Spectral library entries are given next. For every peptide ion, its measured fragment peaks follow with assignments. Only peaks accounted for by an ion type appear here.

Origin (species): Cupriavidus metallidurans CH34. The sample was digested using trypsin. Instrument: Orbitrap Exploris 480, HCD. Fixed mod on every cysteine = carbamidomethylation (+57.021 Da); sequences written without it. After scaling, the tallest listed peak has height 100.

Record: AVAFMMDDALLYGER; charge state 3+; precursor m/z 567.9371
{158.093, 7.6} [y1-NH3+]
{171.113, 34.9} [b2+]
{175.119, 27.8} [y1+]
{187.072, 6.4} [int(DA)]
{191.119, 13.8} [int(AF-CO)]
{199.180, 7.6} [int(LL-CO)]
{219.112, 17.0} [int(AF)]
{227.176, 6.3} [int(LL)]
{242.149, 23.3} [b3+]
{251.120, 11.7} [int(FM-CO)]
{279.116, 7.6} [int(FM)]
{344.154, 8.6} [y3-NH3+]
{361.181, 38.2} [y3+]
{362.103, 6.5} [int(MDD)]
{389.219, 12.4} [b4+]
{433.139, 4.8} [int(MDDA)]
{493.141, 6.8} [int(MMDD)]
{507.219, 12.2} [y4-NH3+]
{524.246, 100.0} [y4+]
{637.330, 73.8} [y5+]
{750.406, 21.2} [y6+]
{821.456, 10.2} [y7+]
{881.351, 6.6} [b8+]
{936.477, 8.8} [y8+]
{1051.506, 14.5} [y9+]
{1182.552, 11.6} [y10+]
ID confidence: 99%

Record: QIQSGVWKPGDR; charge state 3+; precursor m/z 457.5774
{157.096, 10.4} [int(GV)]
{158.093, 16.5} [y1-NH3+]
{159.092, 47.1} [imm W]
{175.119, 93.1} [y1+]
{214.155, 14.4} [a2+]
{222.613, 10.7} [y4++]
{224.138, 10.4} [b2-H2O+]
{347.165, 7.2} [y3+]
{379.701, 8.6} [y6++]
{427.197, 8.4} [y4-NH3+]
{444.219, 100.0} [y4+]
{496.253, 10.8} [b5-H2O+]
{501.259, 6.8} [y9++]
{556.782, 11.4} [y10-NH3++]
{572.315, 14.7} [y5+]
{595.315, 14.3} [b6-H2O+]
{596.309, 7.0} [b6-NH3+]
{758.393, 27.0} [y6+]
{781.398, 7.1} [b7-H2O+]
ID confidence: 99%

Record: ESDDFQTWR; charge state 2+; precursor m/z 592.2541
{158.093, 8.0} [y1-NH3+]
{159.092, 22.4} [imm W]
{175.119, 73.2} [y1+]
{185.056, 9.1} [int(SD-H2O)]
{189.087, 30.9} [a2+]
{199.071, 31.5} [b2-H2O+]
{203.066, 15.3} [int(SD)]
{231.061, 15.0} [int(DD)]
{276.134, 8.9} [int(FQ)]
{314.098, 25.9} [b3-H2O+]
{318.093, 10.5} [int(SDD)]
{344.171, 13.4} [y2-NH3+]
{361.198, 46.1} [y2+]
{429.125, 45.8} [b4-H2O+]
{445.221, 6.9} [y3-NH3+]
{462.245, 100.0} [y3+]
{572.294, 17.1} [y4-H2O+]
{573.279, 32.8} [y4-NH3+]
{590.304, 89.0} [y4+]
{720.350, 8.8} [y5-NH3+]
{737.372, 70.9} [y5+]
{852.400, 43.8} [y6+]
{967.428, 48.5} [y7+]
{1054.454, 19.9} [y8+]
ID confidence: 99%

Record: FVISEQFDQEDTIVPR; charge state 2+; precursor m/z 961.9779
{175.119, 31.1} [y1+]
{201.123, 15.8} [int(IS)]
{219.149, 85.3} [a2+]
{240.099, 8.6} [int(EQ-H2O)]
{247.144, 82.2} [b2+]
{255.147, 12.4} [y2-NH3+]
{258.107, 6.7} [int(EQ)]
{272.172, 100.0} [y2+]
{345.141, 10.7} [int(SEQ)]
{360.228, 10.4} [b3+]
{371.240, 42.8} [y3+]
{558.286, 7.4} [b5-H2O+]
{585.375, 36.6} [y5+]
{665.316, 8.2} [y11-H2O++]
{687.327, 7.1} [b6-NH3+]
{700.407, 13.0} [y6+]
{829.438, 18.1} [y7+]
{940.488, 11.1} [y8-NH3+]
{957.503, 43.4} [y8+]
{1054.518, 9.7} [y9-H2O+]
{1072.530, 49.0} [y9+]
{1219.594, 60.3} [y10+]
{1329.645, 9.3} [y11-H2O+]
{1330.634, 19.5} [y11-NH3+]
{1347.647, 33.2} [y11+]
{1476.688, 29.5} [y12+]
{1563.740, 56.6} [y13+]
{1676.823, 18.1} [y14+]
ID confidence: 99%

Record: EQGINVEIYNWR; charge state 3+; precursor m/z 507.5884
{158.093, 7.6} [y1-NH3+]
{159.092, 9.8} [imm W]
{171.112, 5.5} [int(GI)]
{175.119, 26.7} [y1+]
{186.124, 6.5} [int(NV-CO)]
{214.119, 6.8} [int(NV)]
{240.098, 19.0} [b2-H2O+]
{249.160, 7.5} [int(IY-CO)]
{258.109, 9.6} [b2+]
{277.156, 5.2} [int(IY)]
{278.115, 5.2} [int(YN)]
{285.156, 14.5} [int(GIN)]
{297.119, 20.0} [b3-H2O+]
{315.130, 8.5} [b3+]
{343.161, 4.8} [int(NVE)]
{344.170, 15.4} [y2-NH3+]
{361.199, 15.4} [y2+]
{410.205, 14.9} [b4-H2O+]
{428.214, 7.9} [b4+]
{458.215, 11.9} [y3-NH3+]
{475.240, 36.3} [y3+]
{524.251, 8.5} [b5-H2O+]
{525.235, 8.0} [b5-NH3+]
{542.256, 11.3} [b5+]
{621.283, 6.0} [y4-NH3+]
{623.318, 14.9} [b6-H2O+]
{624.304, 5.0} [b6-NH3+]
{638.304, 100.0} [y4+]
{641.330, 7.8} [b6+]
{734.356, 3.9} [y5-NH3+]
{751.389, 75.2} [y5+]
{862.424, 16.1} [y6-H2O+]
{880.430, 26.4} [y6+]
ID confidence: 99%